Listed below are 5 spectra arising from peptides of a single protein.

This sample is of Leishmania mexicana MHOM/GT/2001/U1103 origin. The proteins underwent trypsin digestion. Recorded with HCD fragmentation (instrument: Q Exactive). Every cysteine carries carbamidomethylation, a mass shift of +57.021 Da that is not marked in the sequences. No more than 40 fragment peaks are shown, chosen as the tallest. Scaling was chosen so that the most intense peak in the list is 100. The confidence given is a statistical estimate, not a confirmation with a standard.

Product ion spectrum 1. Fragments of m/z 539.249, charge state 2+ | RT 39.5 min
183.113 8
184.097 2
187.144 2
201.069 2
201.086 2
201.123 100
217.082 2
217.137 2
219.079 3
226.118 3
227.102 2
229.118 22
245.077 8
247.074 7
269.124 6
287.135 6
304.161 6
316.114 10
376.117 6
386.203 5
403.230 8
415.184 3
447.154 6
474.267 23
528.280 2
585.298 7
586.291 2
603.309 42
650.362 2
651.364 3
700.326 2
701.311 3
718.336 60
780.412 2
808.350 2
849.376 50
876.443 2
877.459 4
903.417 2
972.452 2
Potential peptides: {"DLMDEAVER": "high"}
Identified fragments:
* 201.086 = internal EA
* 201.123 = a2
* 217.082 = internal DE-CO
* 219.079 = internal MD-CO
* 229.118 = b2
* 245.077 = internal DE
* 247.074 = internal MD
* 287.135 = y2-NH3
* 304.161 = y2
* 316.114 = internal DEA
* 376.117 = internal MDE
* 386.203 = y3-NH3
* 403.230 = y3
* 415.184 = internal DEAV
* 447.154 = internal MDEA
* 474.267 = y4
* 585.298 = y5-H2O
* 603.309 = y5
* 700.326 = y6-H2O
* 701.311 = y6-NH3
* 718.336 = y6
* 849.376 = y7

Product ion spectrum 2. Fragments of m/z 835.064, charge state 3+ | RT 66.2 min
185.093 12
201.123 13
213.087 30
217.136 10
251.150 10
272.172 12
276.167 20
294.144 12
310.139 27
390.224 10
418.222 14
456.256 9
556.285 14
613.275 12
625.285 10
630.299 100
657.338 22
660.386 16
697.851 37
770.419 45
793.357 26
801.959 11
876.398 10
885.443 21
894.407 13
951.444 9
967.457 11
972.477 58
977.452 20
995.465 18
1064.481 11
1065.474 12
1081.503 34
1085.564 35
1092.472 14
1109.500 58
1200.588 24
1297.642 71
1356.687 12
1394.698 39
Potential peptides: {"RNFPDYTTNPPDISDLTAFYR": "fairly high"}
Identified fragments:
* 185.093 = internal PD-CO
* 201.123 = internal IS
* 213.087 = internal PD
* 310.139 = internal PPD
* 390.224 = a3
* 418.222 = b3
* 556.285 = y4
* 613.275 = b5-NH3
* 625.285 = internal PPDISD
* 630.299 = b5
* 657.338 = y5
* 697.851 = y12++
* 770.419 = y6
* 793.357 = b6
* 876.398 = b7-H2O
* 885.443 = y7
* 894.407 = b7
* 967.457 = a8
* 972.477 = y8
* 977.452 = b8-H2O
* 995.465 = b8
* 1081.503 = a9
* 1085.564 = y9
* 1092.472 = b9-NH3
* 1109.500 = b9
* 1200.588 = y10
* 1297.642 = y11
* 1394.698 = y12

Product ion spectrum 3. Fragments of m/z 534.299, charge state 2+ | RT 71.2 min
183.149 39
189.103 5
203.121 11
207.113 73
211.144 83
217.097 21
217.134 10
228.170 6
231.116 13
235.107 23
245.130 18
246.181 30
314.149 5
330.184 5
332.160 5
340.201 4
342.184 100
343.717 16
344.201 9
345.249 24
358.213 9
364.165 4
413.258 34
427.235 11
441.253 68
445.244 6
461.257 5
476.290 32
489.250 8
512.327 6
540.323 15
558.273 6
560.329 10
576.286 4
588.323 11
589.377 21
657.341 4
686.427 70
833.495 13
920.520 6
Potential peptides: {"FSFPLMVVK": "fairly high"}
Identified fragments:
* 207.113 = a2
* 217.097 = b2-H2O
* 228.170 = y2-H2O
* 235.107 = b2
* 246.181 = y2
* 314.149 = internal SFP-H2O
* 330.184 = internal MVV
* 332.160 = internal SFP
* 342.184 = internal PLM
* 343.717 = y6++
* 344.201 = internal LMV
* 345.249 = y3
* 358.213 = internal FPL
* 364.165 = b3-H2O
* 441.253 = internal PLMV
* 445.244 = internal SFPL
* 476.290 = y4
* 489.250 = internal FPLM
* 540.323 = internal PLMVV
* 589.377 = y5
* 686.427 = y6
* 833.495 = y7
* 920.520 = y8

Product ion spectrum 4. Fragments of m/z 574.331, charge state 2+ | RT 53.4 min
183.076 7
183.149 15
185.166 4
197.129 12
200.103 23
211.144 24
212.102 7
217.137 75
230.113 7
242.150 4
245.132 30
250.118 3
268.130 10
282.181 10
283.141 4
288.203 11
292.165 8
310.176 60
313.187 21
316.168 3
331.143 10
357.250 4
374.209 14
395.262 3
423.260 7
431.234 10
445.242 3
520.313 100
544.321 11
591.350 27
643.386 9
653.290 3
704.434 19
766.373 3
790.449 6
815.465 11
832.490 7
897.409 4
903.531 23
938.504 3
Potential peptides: {"LMAQLAPLYK": "high"}
Identified fragments:
* 183.149 = internal PL-CO
* 200.103 = internal AQ
* 211.144 = internal PL
* 217.137 = a2
* 242.150 = internal QL
* 245.132 = b2
* 282.181 = internal LAP
* 292.165 = y2-H2O
* 310.176 = y2
* 313.187 = internal AQL
* 316.168 = b3
* 331.143 = internal MAQ
* 374.209 = internal PLY
* 395.262 = internal LAPL
* 423.260 = y3
* 445.242 = internal APLY
* 520.313 = y4
* 591.350 = y5
* 704.434 = y6
* 815.465 = y7-NH3
* 832.490 = y7
* 903.531 = y8

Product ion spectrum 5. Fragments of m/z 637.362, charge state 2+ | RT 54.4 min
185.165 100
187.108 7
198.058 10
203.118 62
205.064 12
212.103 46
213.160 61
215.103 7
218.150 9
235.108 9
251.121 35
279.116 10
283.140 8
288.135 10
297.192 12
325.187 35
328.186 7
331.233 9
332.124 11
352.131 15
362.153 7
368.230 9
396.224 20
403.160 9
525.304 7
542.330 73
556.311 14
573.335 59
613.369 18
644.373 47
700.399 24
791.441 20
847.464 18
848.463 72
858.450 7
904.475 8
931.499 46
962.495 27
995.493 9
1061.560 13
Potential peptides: {"VLVDFSAPNIAK": "high"}
Identified fragments:
* 185.165 = a2
* 213.160 = b2
* 218.150 = y2
* 283.140 = internal APN
* 325.187 = internal PNI
* 328.186 = internal LVD
* 331.233 = y3
* 396.224 = internal APNI
* 525.304 = y5-NH3
* 542.330 = y5
* 556.311 = b5-H2O
* 613.369 = y6
* 700.399 = y7
* 847.464 = y8
* 962.495 = y9
* 1061.560 = y10

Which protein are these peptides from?
arginine--tRNA ligase (LMXM_27_1310, E9AZ37).

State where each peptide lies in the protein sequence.
VLVDFSAPNIAK (126-137), RNFPDYTTNPPDISDLTAFYR (186-206), LMAQLAPLYK (375-384), FSFPLMVVK (411-419), DLMDEAVER (504-512).

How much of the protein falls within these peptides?
61 of the 692 residues, or 9%.